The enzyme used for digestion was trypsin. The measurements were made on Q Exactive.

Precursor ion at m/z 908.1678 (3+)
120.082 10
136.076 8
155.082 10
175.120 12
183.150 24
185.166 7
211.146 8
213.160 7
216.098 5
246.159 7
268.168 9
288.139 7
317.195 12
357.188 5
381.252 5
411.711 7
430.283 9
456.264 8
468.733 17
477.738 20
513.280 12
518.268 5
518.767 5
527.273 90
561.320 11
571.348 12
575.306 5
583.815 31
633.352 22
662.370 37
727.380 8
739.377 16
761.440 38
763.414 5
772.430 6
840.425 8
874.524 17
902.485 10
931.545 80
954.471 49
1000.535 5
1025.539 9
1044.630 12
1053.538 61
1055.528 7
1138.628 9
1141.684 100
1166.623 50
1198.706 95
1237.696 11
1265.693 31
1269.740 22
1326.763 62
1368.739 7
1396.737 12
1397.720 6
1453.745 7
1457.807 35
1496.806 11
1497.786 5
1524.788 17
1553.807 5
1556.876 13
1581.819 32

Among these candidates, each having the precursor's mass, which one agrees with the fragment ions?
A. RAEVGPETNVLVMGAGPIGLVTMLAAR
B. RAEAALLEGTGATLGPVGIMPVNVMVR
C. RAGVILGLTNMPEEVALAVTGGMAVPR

Pick A, RAEVGPETNVLVMGAGPIGLVTMLAAR.

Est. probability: 99%
Ion assignments:
1141.684,y11
1198.706,y12
527.273,b10 2+
931.545,y9
1326.763,y14
1053.538,b10
1166.623,b11
954.471,b9
761.440,y7
662.370,y6
1457.807,y15
1581.819,b16
583.815,b11 2+
1265.693,b12
183.150,int. PI-CO
1269.740,y13
633.352,b12 2+
477.738,b9 2+
1524.788,b15
874.524,y8
468.733,b9-H2O 2+
739.377,b7
1556.876,y16
513.280,b5
571.348,y11 2+
1044.630,y10
317.195,y3
175.120,y1
1396.737,b13
1237.696,a12
561.320,y5
1496.806,a15
155.082,int. GP
902.485,p-NH3 3+
1138.628,a11
268.168,int. GPI
430.283,y4
1025.539,a10
456.264,b4
840.425,b8
211.146,int. PI
727.380,b14 2+
1453.745,b14
213.160,int. VL
185.166,int. VL-CO
246.159,y2
411.711,b8-H2O 2+
288.139,int. VMG
1368.739,a13
216.098,int. TN
518.767,b10-H2O 2+ 13C
357.188,b3
518.268,b10-H2O 2+
381.252,int. PIGL
575.306,b11-NH3 2+